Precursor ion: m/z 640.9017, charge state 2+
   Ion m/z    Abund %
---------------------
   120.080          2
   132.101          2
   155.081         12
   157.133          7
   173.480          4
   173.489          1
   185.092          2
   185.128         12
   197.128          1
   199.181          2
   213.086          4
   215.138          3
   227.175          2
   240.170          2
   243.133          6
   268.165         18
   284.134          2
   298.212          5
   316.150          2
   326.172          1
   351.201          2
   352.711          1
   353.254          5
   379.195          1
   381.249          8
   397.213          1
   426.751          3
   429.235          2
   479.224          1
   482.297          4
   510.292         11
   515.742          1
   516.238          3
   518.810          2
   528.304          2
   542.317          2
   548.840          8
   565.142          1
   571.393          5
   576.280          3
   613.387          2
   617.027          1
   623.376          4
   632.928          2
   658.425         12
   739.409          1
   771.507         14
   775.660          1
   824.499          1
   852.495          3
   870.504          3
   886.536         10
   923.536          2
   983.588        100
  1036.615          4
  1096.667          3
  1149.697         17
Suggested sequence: ALLPDLSGRLLI, 99%
Mods: none
Elemental formula: C59H105N15O16
Error: +1.9 ppm
Intensity explained: 69%
Backbone bonds with an ion: 9 of 11
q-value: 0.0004
From protein: Protein Aster-A (GRAMD1A, Q96CP6)
Residues: 361-372
Neutral mass: 1279.789 Da
Residues whose order the peaks leave open: A1-L2, G8-R9
Peak assignments: 132.101 y1, 157.133 a2, 185.092 int PD-CO, 185.128 b2, 213.086 int PD, 227.175 y2-H2O, 298.212 b3, 316.150 int DLS, 326.172 int LPD, 482.297 a5, 510.292 b5, 518.810 b10 2+, 548.840 y10 2+, 571.393 y5, 623.376 b6, 658.425 y6, 771.507 y7, 886.536 y8, 923.536 b9, 983.588 y9, 1036.615 b10, 1096.667 y10, 1149.697 b11

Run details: The sample derives from Homo sapiens. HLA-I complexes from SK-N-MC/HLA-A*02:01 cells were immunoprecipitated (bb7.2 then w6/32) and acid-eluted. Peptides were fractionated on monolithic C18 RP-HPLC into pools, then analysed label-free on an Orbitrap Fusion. There was no protease digestion in this experiment. The instrument was Orbitrap Fusion.